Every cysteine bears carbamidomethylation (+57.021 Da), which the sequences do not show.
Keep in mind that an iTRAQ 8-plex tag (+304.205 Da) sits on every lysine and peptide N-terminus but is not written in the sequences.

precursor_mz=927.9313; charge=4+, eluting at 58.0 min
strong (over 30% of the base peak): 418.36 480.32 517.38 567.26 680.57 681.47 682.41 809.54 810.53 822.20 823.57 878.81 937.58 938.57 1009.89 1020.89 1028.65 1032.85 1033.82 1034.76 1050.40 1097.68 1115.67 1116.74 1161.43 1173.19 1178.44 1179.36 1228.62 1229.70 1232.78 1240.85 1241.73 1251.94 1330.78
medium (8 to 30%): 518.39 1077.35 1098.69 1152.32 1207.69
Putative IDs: {"LVYSTCSLCQEENEDVVQEALQQNSGTFR": "90%"}
Monoisotopic mass: 3707.7350 Da | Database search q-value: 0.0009 | Protein: 28S rRNA (cytosine-C(5))-methyltransferase (Nsun5, A6J0D2) | Position in protein: 352-380 | Precursor neutral mass: 3707.696 Da | Order not shown by the fragments: S4-C6, Q10-E11, E12-E14, D15-V16, V17-A20, G26-R29
Identified fragments: y4 = 480.32, y5 +S = 567.26, y6 +N = 681.47, y7 +Q = 809.54, y8 +Q = 937.58, y9 +L = 1050.40, y18(2+) = 1032.85, y20(2+) +QE = 1161.43, b1 +L = 418.36, b2 +V = 517.38, b3 +Y = 680.57, b6 +STC = 1028.65, b7 +S = 1115.67, b8 +L = 1228.62, b14(2+) = 1009.89, b16(2+) +DV = 1116.74, y20-18(2+) = 1152.32, b2 isotope = 518.39, y6 isotope = 682.41, y7 isotope = 810.53, y8 isotope = 938.57, b8 isotope = 1229.70

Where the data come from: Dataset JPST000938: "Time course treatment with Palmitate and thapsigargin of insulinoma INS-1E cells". Sample species: Rattus rattus. Experimental condition: material: INS-1E insulinoma cells; strain: INS-1E. Protease: trypsin. Data were collected with CID fragmentation on LTQ Orbitrap Velos. Fragment m/z values are accurate only to about 0.5.